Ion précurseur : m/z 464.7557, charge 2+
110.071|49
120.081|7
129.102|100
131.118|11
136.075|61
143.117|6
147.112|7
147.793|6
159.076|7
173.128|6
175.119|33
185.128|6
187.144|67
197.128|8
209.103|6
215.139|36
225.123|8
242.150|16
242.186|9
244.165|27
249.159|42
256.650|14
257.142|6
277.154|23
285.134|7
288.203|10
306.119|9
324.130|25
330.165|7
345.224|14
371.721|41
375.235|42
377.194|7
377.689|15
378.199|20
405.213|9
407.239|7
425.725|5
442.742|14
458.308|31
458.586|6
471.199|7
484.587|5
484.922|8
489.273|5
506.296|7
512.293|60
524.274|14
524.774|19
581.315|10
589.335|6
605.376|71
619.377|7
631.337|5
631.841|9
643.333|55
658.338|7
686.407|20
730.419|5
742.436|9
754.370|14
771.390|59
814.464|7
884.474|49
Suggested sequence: DAHFIGIR
Posterior probability: 99%
Elemental formula: C42H65N13O11 | Calculated mass: 927.4926 Da | Error: +4.5 ppm | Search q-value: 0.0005 | Observed mass: 927.497 Da
Ions assigned: 110.071 immonium H; 120.081 immonium F; 159.076 a2; 175.119 y1; 288.203 y2; 306.119 b3-H2O; 324.130 b3; 345.224 y3; 371.721 y6²⁺; 407.239 y7²⁺; 458.308 y4; 471.199 b4; 605.376 y5; 742.436 y6

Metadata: Digest: trypsin. How were the spectra acquired? On LTQ Orbitrap, using HCD.